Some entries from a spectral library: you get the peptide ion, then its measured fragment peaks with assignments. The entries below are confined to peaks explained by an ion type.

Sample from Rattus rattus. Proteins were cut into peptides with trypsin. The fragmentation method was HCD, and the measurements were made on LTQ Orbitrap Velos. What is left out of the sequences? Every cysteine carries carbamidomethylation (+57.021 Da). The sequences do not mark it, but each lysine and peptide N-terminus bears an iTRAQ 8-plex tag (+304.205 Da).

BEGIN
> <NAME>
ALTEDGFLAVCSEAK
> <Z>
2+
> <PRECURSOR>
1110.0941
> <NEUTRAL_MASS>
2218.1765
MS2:
pic 133.04 intensité 4.4 "imm C(cam)"
pic 305.21 intensité 10.8 "whole tag"
pic 318.18 intensité 3.6 "internal-GFL"
pic 320.12 intensité 4.4 "internal-DGF"
pic 348.25 intensité 10.3 "a1"
pic 359.10 intensité 4.9 "internal-CSE-H2O"
pic 376.25 intensité 100.0 "b1"
pic 377.11 intensité 3.6 "internal-CSE"
pic 451.32 intensité 14.3 "y1"
pic 461.34 intensité 10.6 "a2"
pic 489.33 intensité 23.6 "b2"
pic 522.35 intensité 8.1 "y2"
pic 572.37 intensité 8.8 "b3-H2O"
pic 590.38 intensité 6.5 "b3"
pic 719.42 intensité 6.1 "b4"
pic 834.45 intensité 13.1 "b5"
pic 891.47 intensité 16.2 "b6"
pic 1010.55 intensité 7.6 "a7"
pic 1038.54 intensité 12.7 "b7"
END
Confidence: very high, 99%

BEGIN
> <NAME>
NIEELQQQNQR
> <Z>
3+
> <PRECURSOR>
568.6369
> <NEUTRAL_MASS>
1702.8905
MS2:
pic 101.07 intensité 12.0 "imm Q"
pic 102.06 intensité 23.5 "imm E"
pic 158.09 intensité 3.9 "y1-NH3"
pic 175.12 intensité 17.1 "y1"
pic 241.08 intensité 6.2 "internal-EE-H2O"
pic 243.11 intensité 4.9 "internal-QN"
pic 257.12 intensité 4.2 "internal-QQ"
pic 259.09 intensité 5.0 "internal-EE"
pic 286.15 intensité 7.3 "y2-NH3"
pic 303.18 intensité 7.1 "y2"
pic 391.26 intensité 6.1 "a1"
pic 400.19 intensité 7.4 "y3-NH3"
pic 417.22 intensité 11.9 "y3"
pic 419.25 intensité 100.0 "b1"
pic 504.34 intensité 17.1 "a2"
pic 528.25 intensité 6.9 "y4-NH3"
pic 532.34 intensité 34.8 "b2"
pic 545.28 intensité 14.6 "y4"
pic 633.39 intensité 5.8 "a3"
pic 656.31 intensité 9.5 "y5-NH3"
pic 661.38 intensité 30.9 "b3"
pic 673.34 intensité 22.0 "y5"
pic 762.43 intensité 6.7 "a4"
pic 784.37 intensité 11.9 "y6-NH3"
pic 790.42 intensité 24.5 "b4"
pic 801.40 intensité 13.1 "y6"
pic 914.48 intensité 5.3 "y7"
END
Confidence: very high, 99%

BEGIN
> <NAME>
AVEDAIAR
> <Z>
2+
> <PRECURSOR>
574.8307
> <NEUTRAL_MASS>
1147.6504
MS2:
pic 112.09 intensité 10.6 "imm R-NH3"
pic 157.13 intensité 21.8 "internal-AI-CO"
pic 158.09 intensité 39.9 "y1-NH3"
pic 175.12 intensité 100.0 "y1"
pic 185.13 intensité 22.0 "internal-AI"
pic 227.07 intensité 10.5 "internal-ED-H2O"
pic 229.13 intensité 29.5 "y2-NH3"
pic 245.08 intensité 20.3 "internal-ED"
pic 246.16 intensité 18.2 "y2"
pic 298.10 intensité 12.4 "internal-EDA-H2O"
pic 300.15 intensité 9.6 "internal-DAI"
pic 316.11 intensité 20.5 "internal-EDA"
pic 344.15 intensité 23.7 "internal-VED"
pic 376.25 intensité 51.9 "b1"
pic 415.18 intensité 15.3 "internal-VEDA"
pic 430.28 intensité 56.9 "y4"
pic 475.31 intensité 12.1 "b2"
pic 545.30 intensité 10.0 "y5"
pic 604.36 intensité 6.5 "b3"
pic 719.38 intensité 20.8 "b4"
END
Confidence: very high, 99%

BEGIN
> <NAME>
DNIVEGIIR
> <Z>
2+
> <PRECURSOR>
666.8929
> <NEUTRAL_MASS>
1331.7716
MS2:
pic 102.06 intensité 11.2 "imm E"
pic 112.09 intensité 10.4 "imm R-NH3"
pic 158.09 intensité 33.0 "y1-NH3"
pic 175.12 intensité 100.0 "y1"
pic 187.07 intensité 12.5 "internal-EG"
pic 200.14 intensité 31.7 "internal-NI-CO"
pic 201.12 intensité 10.6 "internal-VE-CO"
pic 228.13 intensité 18.2 "internal-NI"
pic 229.12 intensité 24.4 "internal-VE"
pic 271.18 intensité 35.0 "y2-NH3"
pic 286.14 intensité 30.2 "internal-VEG"
pic 288.20 intensité 12.5 "y2"
pic 300.16 intensité 11.3 "internal-EGI"
pic 420.24 intensité 71.4 "b1"
pic 458.31 intensité 35.3 "y4"
pic 506.29 intensité 11.8 "a2"
pic 534.28 intensité 75.6 "b2"
pic 619.37 intensité 20.4 "a3"
pic 647.36 intensité 31.3 "b3"
END
Confidence: very high, 99%